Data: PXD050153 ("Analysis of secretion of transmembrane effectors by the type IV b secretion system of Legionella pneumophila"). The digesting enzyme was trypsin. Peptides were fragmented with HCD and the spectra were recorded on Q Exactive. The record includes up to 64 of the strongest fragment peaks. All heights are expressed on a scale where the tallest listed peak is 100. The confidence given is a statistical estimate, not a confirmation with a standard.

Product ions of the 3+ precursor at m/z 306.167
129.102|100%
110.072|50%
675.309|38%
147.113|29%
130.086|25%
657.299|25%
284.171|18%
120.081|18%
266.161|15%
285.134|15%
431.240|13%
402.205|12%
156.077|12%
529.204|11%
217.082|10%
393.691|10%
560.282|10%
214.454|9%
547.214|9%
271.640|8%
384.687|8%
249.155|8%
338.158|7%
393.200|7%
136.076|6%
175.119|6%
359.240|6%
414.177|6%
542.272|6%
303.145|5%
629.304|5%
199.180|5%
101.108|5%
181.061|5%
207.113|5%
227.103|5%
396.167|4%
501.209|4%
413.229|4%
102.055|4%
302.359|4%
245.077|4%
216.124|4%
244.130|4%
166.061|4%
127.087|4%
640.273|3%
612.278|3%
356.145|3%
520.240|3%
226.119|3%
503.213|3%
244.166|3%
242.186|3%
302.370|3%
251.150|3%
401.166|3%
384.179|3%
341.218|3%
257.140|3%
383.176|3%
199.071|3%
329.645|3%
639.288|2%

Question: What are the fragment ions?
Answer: {"imm K": 101.108, "imm E": 102.055, "imm H": 110.072, "imm F": 120.081, "y1-H2O": 129.102, "y1-NH3": 130.086, "y1": 147.113, "y3²⁺": 216.124, "internal-DE-CO": 217.082, "b2": 242.186, "internal-KD": 244.130, "internal-DE": 245.077, "internal-FH-CO": 257.140, "y2-H2O": 266.161, "y4-H2O²⁺": 271.640, "y2": 284.171, "internal-FH": 285.134, "y5-NH3²⁺": 329.645, "y5²⁺": 338.158, "y6-H2O²⁺": 393.200, "y6-NH3²⁺": 393.691, "internal-EFH-H2O": 396.167, "y6²⁺": 402.205, "y3-H2O": 413.229, "internal-EFH": 414.177, "y3": 431.240, "internal-KDEF": 520.240, "internal-DEFH": 529.204, "y4-H2O": 542.272, "y4": 560.282, "y5-H2O": 657.299, "y5": 675.309}

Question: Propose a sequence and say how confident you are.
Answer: IKDEFHK 0.99

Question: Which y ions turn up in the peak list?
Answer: y1, y2, y3, y4, y5 and y6.

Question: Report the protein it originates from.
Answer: HlyC/CorC family transporter (JBK99_15300, A0AAN5Q2W8), residues 341 to 347; the same sequence is also encoded elsewhere (other genes: 5).

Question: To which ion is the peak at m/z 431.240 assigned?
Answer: Ion y3 is the peak at m/z 431.240: the last 3 residues (FHK), charge 1+.

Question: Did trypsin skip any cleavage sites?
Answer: The sequence shows 1: after K2.